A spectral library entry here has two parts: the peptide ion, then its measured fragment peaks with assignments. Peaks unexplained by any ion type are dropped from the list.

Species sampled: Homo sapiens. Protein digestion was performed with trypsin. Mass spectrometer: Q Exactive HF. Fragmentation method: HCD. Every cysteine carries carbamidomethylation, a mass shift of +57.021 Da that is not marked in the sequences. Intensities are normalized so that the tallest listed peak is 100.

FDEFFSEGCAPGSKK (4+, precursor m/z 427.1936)
[
- [804.3999,8] (y8)
- [587.3527,8] (y6)
- [539.2162,3] (b4)
- [516.3143,31] (y5)
- [498.3028,4] (y5-H2O)
- [419.2616,6] (y4)
- [392.1448,17] (b3)
- [370.2087,10] (internal-PGSK)
- [362.2409,3] (y3)
- [277.1185,3] (internal-EF)
- [275.2083,4] (y2)
- [263.1029,23] (b2)
- [245.0766,7] (internal-DE)
- [242.1134,5] (internal-PGS)
- [235.1074,10] (a2)
- [218.0597,4] (internal-GC)
- [216.1347,8] (internal-SK)
- [198.1232,4] (internal-SK-H2O)
- [155.0816,4] (internal-PG)
- [147.1129,5] (y1)
- [133.0432,6] (immonium C(cam))
- [130.0870,3] (y1-NH3)
- [129.1025,17] (y1-H2O)
- [120.0811,100] (immonium F)
]
Estimated confidence: 99%